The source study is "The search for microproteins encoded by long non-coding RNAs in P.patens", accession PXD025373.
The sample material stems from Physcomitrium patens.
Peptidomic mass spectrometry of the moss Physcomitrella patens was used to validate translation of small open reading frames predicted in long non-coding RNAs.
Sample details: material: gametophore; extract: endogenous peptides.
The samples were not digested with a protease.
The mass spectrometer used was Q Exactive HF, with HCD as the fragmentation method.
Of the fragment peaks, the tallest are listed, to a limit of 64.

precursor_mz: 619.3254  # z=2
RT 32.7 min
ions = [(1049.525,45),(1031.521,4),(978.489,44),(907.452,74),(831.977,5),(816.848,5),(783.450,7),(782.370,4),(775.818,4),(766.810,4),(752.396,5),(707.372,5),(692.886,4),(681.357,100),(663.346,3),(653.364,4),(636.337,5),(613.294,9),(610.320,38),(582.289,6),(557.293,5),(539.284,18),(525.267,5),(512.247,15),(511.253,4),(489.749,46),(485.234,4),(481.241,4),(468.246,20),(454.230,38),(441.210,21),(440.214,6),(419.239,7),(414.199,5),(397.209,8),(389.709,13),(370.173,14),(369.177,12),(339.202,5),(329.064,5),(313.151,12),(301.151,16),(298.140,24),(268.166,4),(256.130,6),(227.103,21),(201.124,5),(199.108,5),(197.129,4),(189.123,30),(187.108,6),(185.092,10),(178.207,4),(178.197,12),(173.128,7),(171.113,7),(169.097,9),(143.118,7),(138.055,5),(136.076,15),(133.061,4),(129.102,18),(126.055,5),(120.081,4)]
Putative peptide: APVAEAAAPEAAVA (0.95)
Formula: C54H88N14O19
Backbone bonds with an ion: 10 of 13
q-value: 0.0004
Neutral mass: 1236.636 Da
Order not shown by the fragments: A1-P2, P9-E10, V13-A14
Peak annotations:
| m/z | ion |
|---|---|
| 681.357 | b8 |
| 907.452 | b10 |
| 1049.525 | b12 |
| 978.489 | b11 |
| 610.320 | b7 |
| 189.123 | y2 |
| 298.140 | internal APE |
| 227.103 | internal PE |
| 468.246 | b5 |
| 539.284 | b6 |
| 369.177 | internal AAPE |
| 169.097 | b2 |
| 397.209 | internal PVAE |
| 171.113 | y2-H2O |
| 752.396 | y9-H2O |
| 199.108 | internal PE-CO |
| 557.293 | y6 |
| 339.202 | b4 |
| 653.364 | a8 |
| 268.166 | b3 |
| 1031.521 | b12-H2O |
| 197.129 | internal PV |
| 663.346 | b8-H2O |